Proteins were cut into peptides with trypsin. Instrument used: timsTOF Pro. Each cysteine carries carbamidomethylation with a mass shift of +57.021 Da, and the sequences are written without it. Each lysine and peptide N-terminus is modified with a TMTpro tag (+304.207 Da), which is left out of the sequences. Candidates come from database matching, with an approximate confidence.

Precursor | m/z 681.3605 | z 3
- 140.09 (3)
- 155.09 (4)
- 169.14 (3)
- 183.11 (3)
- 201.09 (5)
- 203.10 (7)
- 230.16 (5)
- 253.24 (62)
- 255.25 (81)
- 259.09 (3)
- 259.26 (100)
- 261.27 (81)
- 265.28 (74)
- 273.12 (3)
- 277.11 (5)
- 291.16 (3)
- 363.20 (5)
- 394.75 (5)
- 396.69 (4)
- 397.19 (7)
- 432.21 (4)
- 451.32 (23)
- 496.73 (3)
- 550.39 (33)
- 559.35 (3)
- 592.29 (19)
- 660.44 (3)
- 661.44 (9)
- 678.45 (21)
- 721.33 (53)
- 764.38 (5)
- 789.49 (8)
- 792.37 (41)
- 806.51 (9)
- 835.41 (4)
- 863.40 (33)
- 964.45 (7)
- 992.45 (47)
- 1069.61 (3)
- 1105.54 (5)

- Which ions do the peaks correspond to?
  451.32 y1 +K; 550.39 y2 +V; 678.45 y3 +Q; 806.51 y4 +Q; 592.29 b3 +GDD; 721.33 b4 +E; 792.37 b5 +A; 863.40 b6 +A; 992.45 b7 +E; 1105.54 b8 +L; 660.44 y3-H2O; 835.41 a6

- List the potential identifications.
  GDDEAAELMQQVK, probability 99%

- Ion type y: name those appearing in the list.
  y1, y2, y3 and y4.